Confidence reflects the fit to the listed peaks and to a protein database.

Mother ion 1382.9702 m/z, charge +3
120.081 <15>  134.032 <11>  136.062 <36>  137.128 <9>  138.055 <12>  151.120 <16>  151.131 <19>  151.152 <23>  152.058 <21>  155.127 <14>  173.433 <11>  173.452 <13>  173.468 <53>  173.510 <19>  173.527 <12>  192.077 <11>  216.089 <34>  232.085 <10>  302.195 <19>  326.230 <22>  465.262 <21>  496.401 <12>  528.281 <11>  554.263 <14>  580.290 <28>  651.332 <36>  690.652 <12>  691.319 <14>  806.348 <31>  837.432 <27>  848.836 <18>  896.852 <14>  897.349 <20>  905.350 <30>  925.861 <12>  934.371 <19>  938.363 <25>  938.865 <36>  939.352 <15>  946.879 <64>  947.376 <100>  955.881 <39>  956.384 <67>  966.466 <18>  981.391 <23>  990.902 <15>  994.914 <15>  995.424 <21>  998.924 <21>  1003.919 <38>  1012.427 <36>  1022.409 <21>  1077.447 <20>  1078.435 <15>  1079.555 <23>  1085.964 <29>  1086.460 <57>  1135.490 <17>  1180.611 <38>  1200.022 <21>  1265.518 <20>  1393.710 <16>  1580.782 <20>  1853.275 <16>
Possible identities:
1. DQGSR(+10)HDSEQDNSDNNTIFVQGLGENVTIESVADYFK(+8) (confident)
Molecular formula: C161[13C]12H262N44[15N]6O68; Calculated monoisotopic mass: 4145.8805 Da
Interpreted peaks:
120.081 <15>[immonium F]  134.032 <11>[n/a]  136.062 <36>[n/a]  137.128 <9>[n/a]  138.055 <12>[n/a]  151.120 <16>[n/a]  151.131 <19>[n/a]  151.152 <23>[n/a]  152.058 <21>[n/a]  155.127 <14>[y1]  173.433 <11>[n/a]  173.452 <13>[n/a]  173.468 <53>[n/a]  173.510 <19>[n/a]  173.527 <12>[n/a]  192.077 <11>[n/a]  216.089 <34>[n/a]  232.085 <10>[n/a]  302.195 <19>[y2]  326.230 <22>[n/a]  465.262 <21>[y3]  496.401 <12>[n/a]  528.281 <11>[n/a]  554.263 <14>[b5]  580.290 <28>[y4]  651.332 <36>[y5]  690.652 <12>[n/a]  691.319 <14>[b6]  806.348 <31>[b7]  837.432 <27>[y7]  848.836 <18>[n/a]  896.852 <14>[b16-NH3^2+]  897.349 <20>[b16-NH3^2+ 13C]  905.350 <30>[b16^2+]  925.861 <12>[n/a]  934.371 <19>[n/a]  938.363 <25>[n/a]  938.865 <36>[n/a]  939.352 <15>[n/a]  946.879 <64>[b17-H2O^2+]  947.376 <100>[b17-NH3^2+]  955.881 <39>[b17^2+]  956.384 <67>[b17^2+ 13C]  966.466 <18>[y8]  981.391 <23>[n/a]  990.902 <15>[n/a]  994.914 <15>[n/a]  995.424 <21>[n/a]  998.924 <21>[n/a]  1003.919 <38>[b18-NH3^2+]  1012.427 <36>[b18^2+]  1022.409 <21>[b9]  1077.447 <20>[b19-NH3^2+]  1078.435 <15>[n/a]  1079.555 <23>[y9]  1085.964 <29>[b19^2+]  1086.460 <57>[b19^2+ 13C]  1135.490 <17>[b20^2+]  1180.611 <38>[y10]  1200.022 <21>[n/a]  1265.518 <20>[b11]  1393.710 <16>[y12]  1580.782 <20>[n/a]  1853.275 <16>[n/a]

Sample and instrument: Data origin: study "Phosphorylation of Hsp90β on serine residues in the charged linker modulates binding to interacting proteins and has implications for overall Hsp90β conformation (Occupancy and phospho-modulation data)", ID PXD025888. Taxon: Homo sapiens. Spectra were acquired on Orbitrap Fusion.